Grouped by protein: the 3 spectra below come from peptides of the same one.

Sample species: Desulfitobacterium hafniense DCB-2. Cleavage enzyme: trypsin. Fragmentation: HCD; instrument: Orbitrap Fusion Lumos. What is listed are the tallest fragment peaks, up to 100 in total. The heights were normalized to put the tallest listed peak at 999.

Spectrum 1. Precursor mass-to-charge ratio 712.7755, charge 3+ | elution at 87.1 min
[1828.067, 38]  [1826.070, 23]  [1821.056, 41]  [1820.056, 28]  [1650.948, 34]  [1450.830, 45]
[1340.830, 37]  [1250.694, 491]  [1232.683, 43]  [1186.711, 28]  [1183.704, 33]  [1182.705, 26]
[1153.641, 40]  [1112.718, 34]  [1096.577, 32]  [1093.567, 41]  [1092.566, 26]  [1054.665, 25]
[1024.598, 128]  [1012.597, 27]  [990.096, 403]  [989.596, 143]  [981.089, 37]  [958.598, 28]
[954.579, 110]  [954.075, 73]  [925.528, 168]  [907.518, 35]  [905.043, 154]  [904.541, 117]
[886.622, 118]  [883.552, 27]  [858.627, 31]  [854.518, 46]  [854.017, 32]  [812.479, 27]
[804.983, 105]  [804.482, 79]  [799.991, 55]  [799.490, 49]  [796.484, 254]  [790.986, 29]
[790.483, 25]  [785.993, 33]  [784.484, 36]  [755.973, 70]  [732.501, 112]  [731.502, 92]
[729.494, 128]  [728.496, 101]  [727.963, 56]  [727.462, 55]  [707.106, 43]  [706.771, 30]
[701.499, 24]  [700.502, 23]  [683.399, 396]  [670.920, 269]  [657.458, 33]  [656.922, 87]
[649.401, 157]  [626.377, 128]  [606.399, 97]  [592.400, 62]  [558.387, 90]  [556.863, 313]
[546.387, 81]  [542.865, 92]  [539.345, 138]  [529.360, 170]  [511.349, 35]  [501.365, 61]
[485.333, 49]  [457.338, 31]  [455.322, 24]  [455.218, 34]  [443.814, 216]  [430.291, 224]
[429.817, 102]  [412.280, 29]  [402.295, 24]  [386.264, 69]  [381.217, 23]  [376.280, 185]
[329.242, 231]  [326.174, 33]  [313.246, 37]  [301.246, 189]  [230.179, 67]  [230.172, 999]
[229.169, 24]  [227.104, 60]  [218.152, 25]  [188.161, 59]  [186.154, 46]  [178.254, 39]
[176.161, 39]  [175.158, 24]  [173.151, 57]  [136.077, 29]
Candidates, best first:
- (tmt)-VTVK(tmt)PEVELGSYK(tmt): confident
Peak assignments: 376.28 y1+, 539.35 y2+, 626.38 y3+, 683.40 y4+, 796.48 y5+, 925.53 y6+, 1024.60 y7+, 1153.64 y8+, 1250.69 y9+, 804.48 y10++, 854.02 y11++, 904.54 y12++, 329.24 b1+, 430.29 b2+, 529.36 b3+, 886.62 b4+, 443.81 b4++, 1112.72 b6+, 556.86 b6++, 606.40 b7++, 1340.83 b8+, 670.92 b8++, 727.46 b9++, 755.97 b10++, 799.49 b11++, 907.52 y6-H2O+, 1232.68 y9-H2O+, 412.28 b2-H2O+, 511.35 b3-H2O+, 790.48 b11-H2O++, 301.25 a1+, 402.30 a2+, 501.37 a3+, 858.63 a4+, 706.77 parent-H2O+++, 707.11 parent-NH3+++, 227.10 int(PE), 326.17 int(PEV), 455.22 int(PEVE), 455.32 int(K(tmt)P), 457.34 int(VK(tmt)), 558.39 int(TVK(tmt)), 136.08 Y immonium, 230.17 intact tag, 727.96 b9++ isotope, 790.99 b11-H2O++ isotope, 799.99 b11++ isotope, 804.98 y10++ isotope, 854.52 y11++ isotope, 905.04 y12++ isotope

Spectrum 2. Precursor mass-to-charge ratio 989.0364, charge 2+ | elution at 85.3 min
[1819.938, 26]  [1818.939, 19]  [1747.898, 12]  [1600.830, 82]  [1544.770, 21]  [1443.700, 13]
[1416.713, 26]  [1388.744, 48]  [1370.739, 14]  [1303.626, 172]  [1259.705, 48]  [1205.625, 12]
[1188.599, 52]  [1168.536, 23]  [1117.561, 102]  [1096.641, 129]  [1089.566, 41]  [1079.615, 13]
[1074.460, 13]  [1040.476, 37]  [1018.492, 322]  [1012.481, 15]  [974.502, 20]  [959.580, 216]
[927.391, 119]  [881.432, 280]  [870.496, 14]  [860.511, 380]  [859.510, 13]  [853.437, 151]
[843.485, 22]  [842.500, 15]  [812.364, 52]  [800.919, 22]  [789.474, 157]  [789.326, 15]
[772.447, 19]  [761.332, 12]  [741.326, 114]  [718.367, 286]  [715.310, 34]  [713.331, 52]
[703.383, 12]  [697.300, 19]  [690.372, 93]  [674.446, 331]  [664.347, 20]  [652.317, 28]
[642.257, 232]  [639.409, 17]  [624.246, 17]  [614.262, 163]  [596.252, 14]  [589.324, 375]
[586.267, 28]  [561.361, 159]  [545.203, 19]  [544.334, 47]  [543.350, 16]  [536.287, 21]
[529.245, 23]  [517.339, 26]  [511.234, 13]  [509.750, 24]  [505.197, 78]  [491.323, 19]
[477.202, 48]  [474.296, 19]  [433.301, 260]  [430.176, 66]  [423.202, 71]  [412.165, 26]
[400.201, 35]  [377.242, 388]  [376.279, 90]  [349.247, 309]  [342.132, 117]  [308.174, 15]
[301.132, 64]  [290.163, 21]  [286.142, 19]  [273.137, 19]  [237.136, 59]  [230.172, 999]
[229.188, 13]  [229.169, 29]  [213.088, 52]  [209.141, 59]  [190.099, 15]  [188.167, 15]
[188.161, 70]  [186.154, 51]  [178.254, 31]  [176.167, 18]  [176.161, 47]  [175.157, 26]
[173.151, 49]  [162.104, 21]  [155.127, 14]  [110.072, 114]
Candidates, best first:
- (tmt)-FPDEYHVADLQGK(tmt): confident
Peak assignments: 376.28 y1+, 433.30 y2+, 561.36 y3+, 674.45 y4+, 789.47 y5+, 860.51 y6+, 959.58 y7+, 1096.64 y8+, 1259.71 y9+, 1388.74 y10+, 1600.83 y12+, 800.92 y12++, 377.24 b1+, 474.30 b2+, 589.32 b3+, 718.37 b4+, 881.43 b5+, 1018.49 b6+, 509.75 b6++, 1117.56 b7+, 1188.60 b8+, 1303.63 b9+, 652.32 b9++, 1416.71 b10+, 1544.77 b11+, 543.35 y3-H2O+, 544.33 y3-NH3+, 772.45 y5-NH3+, 842.50 y6-H2O+, 843.49 y6-NH3+, 1079.62 y8-NH3+, 1370.74 y10-H2O+, 349.25 a1+, 690.37 a4+, 853.44 a5+, 1089.57 a7+, 209.14 int(HV-CO), 213.09 int(PD), 237.14 int(HV), 273.14 int(YH-CO), 286.14 int(VAD), 301.13 int(YH), 308.17 int(HVA), 342.13 int(PDE), 400.20 int(YHV), 412.17 int(EYH-H2O), 423.20 int(HVAD), 430.18 int(EYH), 505.20 int(PDEY), 529.25 int(EYHV), 545.20 int(DEYH), 642.26 int(PDEYH), 741.33 int(PDEYHV), 110.07 H immonium, 230.17 intact tag

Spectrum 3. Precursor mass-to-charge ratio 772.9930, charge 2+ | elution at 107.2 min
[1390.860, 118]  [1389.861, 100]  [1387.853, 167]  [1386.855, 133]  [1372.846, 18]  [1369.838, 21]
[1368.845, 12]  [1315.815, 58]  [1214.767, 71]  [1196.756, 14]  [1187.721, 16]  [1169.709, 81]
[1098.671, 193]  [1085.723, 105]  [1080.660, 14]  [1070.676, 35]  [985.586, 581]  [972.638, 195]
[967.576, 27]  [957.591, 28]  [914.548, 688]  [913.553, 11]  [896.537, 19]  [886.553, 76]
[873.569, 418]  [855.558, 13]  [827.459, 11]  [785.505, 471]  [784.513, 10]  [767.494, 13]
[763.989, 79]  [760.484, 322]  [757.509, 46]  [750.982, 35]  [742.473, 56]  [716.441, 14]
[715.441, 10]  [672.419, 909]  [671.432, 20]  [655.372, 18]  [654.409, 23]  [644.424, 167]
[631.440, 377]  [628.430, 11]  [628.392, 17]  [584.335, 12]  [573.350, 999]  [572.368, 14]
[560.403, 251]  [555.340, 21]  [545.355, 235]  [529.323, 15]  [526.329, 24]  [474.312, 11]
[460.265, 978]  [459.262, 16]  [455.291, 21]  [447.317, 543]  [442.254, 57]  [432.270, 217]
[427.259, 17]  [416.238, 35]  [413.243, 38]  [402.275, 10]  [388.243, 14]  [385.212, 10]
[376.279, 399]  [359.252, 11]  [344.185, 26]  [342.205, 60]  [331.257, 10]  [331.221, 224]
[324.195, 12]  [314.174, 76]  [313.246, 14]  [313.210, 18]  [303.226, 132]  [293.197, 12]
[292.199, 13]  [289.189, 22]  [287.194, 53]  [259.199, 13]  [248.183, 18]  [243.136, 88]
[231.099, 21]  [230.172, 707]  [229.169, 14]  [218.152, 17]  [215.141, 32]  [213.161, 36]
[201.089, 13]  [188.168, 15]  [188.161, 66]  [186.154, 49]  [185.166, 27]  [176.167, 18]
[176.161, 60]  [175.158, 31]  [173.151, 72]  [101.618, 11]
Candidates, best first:
- (tmt)-TELVLEAIAK(tmt): confident
Peak assignments: 376.28 y1+, 447.32 y2+, 560.40 y3+, 631.44 y4+, 760.48 y5+, 873.57 y6+, 972.64 y7+, 1085.72 y8+, 1214.77 y9+, 331.22 b1+, 460.27 b2+, 573.35 b3+, 672.42 b4+, 785.51 b5+, 914.55 b6+, 985.59 b7+, 1098.67 b8+, 1169.71 b9+, 359.25 y1-NH3+, 742.47 y5-H2O+, 855.56 y6-H2O+, 1196.76 y9-H2O+, 442.25 b2-H2O+, 555.34 b3-H2O+, 654.41 b4-H2O+, 767.49 b5-H2O+, 896.54 b6-H2O+, 967.58 b7-H2O+, 1080.66 b8-H2O+, 303.23 a1+, 432.27 a2+, 545.36 a3+, 644.42 a4+, 757.51 a5+, 886.55 a6+, 957.59 a7+, 1070.68 a8+, 763.99 parent-H2O++, 185.17 int(LV-CO), 201.09 int(EA), 213.16 int(LV), 215.14 int(EL-CO), 243.14 int(EL), 314.17 int(LEA), 324.20 int(ELV-H2O), 342.21 int(ELV), 385.21 int(EAIA), 413.24 int(VLEA), 427.26 int(LEAI), 455.29 int(ELVL), 230.17 intact tag

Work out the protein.
Trigger factor 1 (tig1, Q24SJ8).

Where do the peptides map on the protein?
VTVKPEVELGSYK (110-122), FPDEYHVADLQGK (219-231), TELVLEAIAK (358-367).

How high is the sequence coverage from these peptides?
36 of 426 residues (8%).